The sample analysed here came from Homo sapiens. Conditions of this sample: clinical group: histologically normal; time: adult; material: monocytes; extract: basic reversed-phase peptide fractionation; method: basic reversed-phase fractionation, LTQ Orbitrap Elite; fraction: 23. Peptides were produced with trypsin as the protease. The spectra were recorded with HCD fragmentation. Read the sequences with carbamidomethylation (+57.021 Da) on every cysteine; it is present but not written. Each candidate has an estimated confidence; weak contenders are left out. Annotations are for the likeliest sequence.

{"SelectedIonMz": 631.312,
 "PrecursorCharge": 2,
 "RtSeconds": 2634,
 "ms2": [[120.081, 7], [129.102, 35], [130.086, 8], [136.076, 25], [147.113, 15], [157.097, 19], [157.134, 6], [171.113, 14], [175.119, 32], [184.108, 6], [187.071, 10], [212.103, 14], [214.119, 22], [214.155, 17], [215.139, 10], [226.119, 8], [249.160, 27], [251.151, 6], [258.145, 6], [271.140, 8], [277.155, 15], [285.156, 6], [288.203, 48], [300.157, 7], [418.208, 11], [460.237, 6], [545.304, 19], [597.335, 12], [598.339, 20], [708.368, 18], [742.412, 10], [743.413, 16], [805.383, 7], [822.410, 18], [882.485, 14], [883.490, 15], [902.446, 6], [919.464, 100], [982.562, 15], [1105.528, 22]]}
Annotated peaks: y8+ = 919.464 | y2+ = 288.203 | a1+ = 129.102 | y1+ = 175.119 | imm(Y) = 136.076 | b2+ = 214.119 | y10+ = 1105.528 | b1+ = 157.097 | y5+ = 545.304 | y6+ = 708.368 | y7+ = 822.410 | internal PN = 212.103 | internal GE = 187.071 | y7-NH3+ = 805.383 | internal PN-CO = 184.108 | y8++ = 460.237
Putative peptide: [+43.0058]-LGEPNYGAEIR
Conf.: 99%
Next best: none found
PTMs: carbamylation on the N-terminus
Chemical formula: C54H84N16O19
Monoisotopic mass: 1260.6099 Da
Explained intensity: 59%
Bond coverage: 8 of 10
Precursor neutral mass: 1260.609 Da
Residues whose order the peaks leave open: G7-E9